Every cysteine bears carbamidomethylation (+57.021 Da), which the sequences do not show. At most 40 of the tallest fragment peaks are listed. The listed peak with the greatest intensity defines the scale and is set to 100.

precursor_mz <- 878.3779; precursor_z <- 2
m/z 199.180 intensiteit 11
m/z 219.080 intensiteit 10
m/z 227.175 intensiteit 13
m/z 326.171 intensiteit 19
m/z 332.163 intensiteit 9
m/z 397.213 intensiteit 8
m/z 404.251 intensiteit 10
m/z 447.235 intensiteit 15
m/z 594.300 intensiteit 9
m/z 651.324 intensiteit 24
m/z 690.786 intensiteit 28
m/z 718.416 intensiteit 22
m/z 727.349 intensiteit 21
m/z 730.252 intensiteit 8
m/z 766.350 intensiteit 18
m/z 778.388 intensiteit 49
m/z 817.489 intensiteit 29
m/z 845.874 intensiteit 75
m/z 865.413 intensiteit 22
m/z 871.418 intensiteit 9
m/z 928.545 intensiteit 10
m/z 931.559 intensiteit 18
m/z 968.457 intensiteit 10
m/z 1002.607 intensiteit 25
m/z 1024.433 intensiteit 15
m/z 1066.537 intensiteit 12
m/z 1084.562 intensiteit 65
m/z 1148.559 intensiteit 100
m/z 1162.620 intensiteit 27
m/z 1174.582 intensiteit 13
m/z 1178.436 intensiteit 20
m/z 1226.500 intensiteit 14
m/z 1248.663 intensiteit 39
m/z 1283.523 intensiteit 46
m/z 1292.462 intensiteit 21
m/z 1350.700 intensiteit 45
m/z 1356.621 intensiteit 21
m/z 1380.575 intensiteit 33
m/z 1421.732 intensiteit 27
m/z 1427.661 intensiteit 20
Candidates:
#1 LDFPGSDEEN[+0.9840]GFWNK	almost certain
PTMs: deamidation on N10 | Formula: C79H106N18O28 | Error: -0.7 ppm | Bonds covered: 8 of 14 | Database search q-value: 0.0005 | Measured neutral mass: 1754.741 Da
Assigned peaks:
m/z 447.235: y3
m/z 594.300: y4
m/z 651.324: y5
m/z 690.786: y12++
m/z 766.350: y6
m/z 1024.433: y8
m/z 1226.500: y10
m/z 1283.523: y11
m/z 1380.575: y12

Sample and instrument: Species of origin: Polytomella sp. SAG 198.80. Conditions of this sample: strain: SAG 198.80; material: cells; medium: HBP medium with butyrate (1 gC/L); time: exponential growth phase. Protease used: trypsin. Instrument | Q Exactive HF.